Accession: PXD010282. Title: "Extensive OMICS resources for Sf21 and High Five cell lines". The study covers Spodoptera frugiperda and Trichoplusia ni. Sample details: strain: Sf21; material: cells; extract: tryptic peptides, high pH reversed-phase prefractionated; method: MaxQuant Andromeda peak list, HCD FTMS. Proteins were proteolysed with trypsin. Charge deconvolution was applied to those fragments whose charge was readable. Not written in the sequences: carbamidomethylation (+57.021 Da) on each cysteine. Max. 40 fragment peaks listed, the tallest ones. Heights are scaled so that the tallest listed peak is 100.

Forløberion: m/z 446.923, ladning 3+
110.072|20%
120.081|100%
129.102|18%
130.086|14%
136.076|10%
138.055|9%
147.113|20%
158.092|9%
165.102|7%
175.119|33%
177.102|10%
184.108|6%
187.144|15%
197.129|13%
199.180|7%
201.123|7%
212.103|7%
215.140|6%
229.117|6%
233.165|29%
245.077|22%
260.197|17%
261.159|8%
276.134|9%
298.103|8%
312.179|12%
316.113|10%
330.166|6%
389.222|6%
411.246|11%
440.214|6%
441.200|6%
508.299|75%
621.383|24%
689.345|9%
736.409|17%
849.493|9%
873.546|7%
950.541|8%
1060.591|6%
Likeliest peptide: LFQTLDLPVHR
Match confidence: confident, 99%
Other contenders: none close
Monoisotopic mass: 1337.7456 Da; Explained intensity: 69%; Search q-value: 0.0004; Termini: one end was not made by the enzyme
Interpreted peaks: 120.081: immonium F, 508.299: y4+, 175.119: y1+, 233.165: a2+, 621.383: y5+, 110.072: immonium H, 736.409: y6+, 187.144: int. TL-CO, 197.129: int. PV, 312.179: y2+, 411.246: y3+, 158.092: y1-NH3+, 276.134: int. FQ, 849.493: y7+, 950.541: y8+, 261.159: b2+, 201.123: int. LD-CO, 229.117: int. LD, 215.140: int. TL, 330.166: int. TLD, 389.222: b3+, 1060.591: y9-H2O+